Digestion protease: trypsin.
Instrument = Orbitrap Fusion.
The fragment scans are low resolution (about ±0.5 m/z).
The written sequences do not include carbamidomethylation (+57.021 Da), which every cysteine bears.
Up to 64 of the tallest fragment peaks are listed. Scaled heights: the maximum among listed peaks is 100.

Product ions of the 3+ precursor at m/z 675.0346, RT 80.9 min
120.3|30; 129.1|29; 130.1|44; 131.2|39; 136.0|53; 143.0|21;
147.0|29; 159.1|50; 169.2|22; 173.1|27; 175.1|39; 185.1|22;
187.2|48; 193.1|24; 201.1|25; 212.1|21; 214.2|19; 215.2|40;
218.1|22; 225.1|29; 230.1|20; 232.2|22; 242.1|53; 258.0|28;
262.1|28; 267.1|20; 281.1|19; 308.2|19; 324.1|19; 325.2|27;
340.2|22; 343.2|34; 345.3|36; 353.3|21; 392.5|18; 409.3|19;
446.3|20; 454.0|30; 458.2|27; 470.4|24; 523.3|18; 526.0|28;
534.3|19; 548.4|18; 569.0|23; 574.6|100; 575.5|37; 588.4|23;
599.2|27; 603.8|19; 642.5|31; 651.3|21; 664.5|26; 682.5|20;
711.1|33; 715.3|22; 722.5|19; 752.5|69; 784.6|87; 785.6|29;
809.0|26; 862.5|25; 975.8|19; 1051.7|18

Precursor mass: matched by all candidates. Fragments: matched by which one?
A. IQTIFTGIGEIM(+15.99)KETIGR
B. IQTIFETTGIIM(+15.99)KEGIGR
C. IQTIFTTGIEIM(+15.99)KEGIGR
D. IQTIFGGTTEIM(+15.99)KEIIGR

Result: D, IQTIFGGTTEIM(+15.99)KEIIGR. Matched b and y ion counts: 11 for A, 10 for B, 12 for C and 15 for D.

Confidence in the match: very strong, 99%
Fragment annotation: y14²⁺ (784.6), b2 (242.1), y1 (175.1), y3 (345.3), b3 (343.2), y13²⁺ (711.1), imm F (120.3), b2-NH3 (225.1), b3-H2O (325.2), y4 (458.2), y3²⁺ (173.1), y7 (862.5), y6 (715.3), y2 (232.2), y12²⁺ (682.5), a2 or y2-H2O (214.2), y10²⁺ (603.8), y8 (975.8)